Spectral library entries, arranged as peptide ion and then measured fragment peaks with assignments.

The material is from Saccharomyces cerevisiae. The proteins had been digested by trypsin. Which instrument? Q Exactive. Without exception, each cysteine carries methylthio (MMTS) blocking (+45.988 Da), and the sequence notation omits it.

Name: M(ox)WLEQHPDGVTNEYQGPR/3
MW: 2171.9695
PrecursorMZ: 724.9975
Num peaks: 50
158.963 22
159.112 13
173.128 10 internal VT-CO
185.165 7
187.108 12
199.086 8
201.123 13 internal VT
232.140 7
240.098 24 internal EQ-H2O
241.082 8
242.128 27
244.129 7
258.107 7 internal EQ
270.105 9 internal PDG
278.113 8
306.126 66 a2
306.224 7
309.121 13
327.129 26
329.191 27 y3
334.120 26 b2
380.192 25
395.168 9 internal EQH
408.185 13
426.198 11
447.207 11 b3
457.249 15 y4
472.713 13
480.255 9
483.705 7
494.702 7
508.266 31
524.252 8
620.311 41 y5
640.318 10
661.363 10
666.815 9 y12^2+
735.339 12 y13^2+
749.354 34 y6
799.877 9
845.410 12
863.396 28 y7
920.433 12 y16^2+
964.445 56 y8
978.421 11
1022.492 8
1120.535 37 y10
1235.584 12
1301.608 12
1332.615 100 y12
Probability: 99%